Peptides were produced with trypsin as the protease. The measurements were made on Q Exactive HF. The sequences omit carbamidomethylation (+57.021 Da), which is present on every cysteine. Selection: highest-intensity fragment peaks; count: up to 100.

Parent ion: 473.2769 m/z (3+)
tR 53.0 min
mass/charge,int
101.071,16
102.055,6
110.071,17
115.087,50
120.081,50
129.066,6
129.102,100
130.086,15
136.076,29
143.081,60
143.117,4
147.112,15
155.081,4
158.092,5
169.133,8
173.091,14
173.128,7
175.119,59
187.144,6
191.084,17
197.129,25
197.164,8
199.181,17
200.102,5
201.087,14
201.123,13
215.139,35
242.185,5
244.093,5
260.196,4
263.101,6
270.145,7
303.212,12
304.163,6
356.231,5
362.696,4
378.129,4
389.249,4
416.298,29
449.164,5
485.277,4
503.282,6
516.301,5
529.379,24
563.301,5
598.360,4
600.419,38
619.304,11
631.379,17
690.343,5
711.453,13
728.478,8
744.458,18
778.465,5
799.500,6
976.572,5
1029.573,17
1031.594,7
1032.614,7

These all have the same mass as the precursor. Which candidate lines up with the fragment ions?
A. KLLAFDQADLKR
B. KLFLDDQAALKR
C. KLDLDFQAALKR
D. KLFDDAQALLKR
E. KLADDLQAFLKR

It is D, KLFDDAQALLKR. Matched b and y ions: 4 for A, 6 for B, 4 for C, 12 for D and 4 for E.

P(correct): 99%
Annotation: y1 (175.12) | imm(F) (120.08) | y5 (600.42) | y3 (416.30) | y4 (529.38) | y9 (1029.57) | imm(Q) (101.07) | y6-NH3 (711.45) | y2 (303.21) | b5 (619.30) | y6 (728.48) | y7 (799.50) | internal FDDA (449.16) | y6-NH3²⁺ (356.23) | b2 (242.19) | y1-NH3 (158.09) | b6 (690.34) | internal FDD (378.13) | b3 (389.25)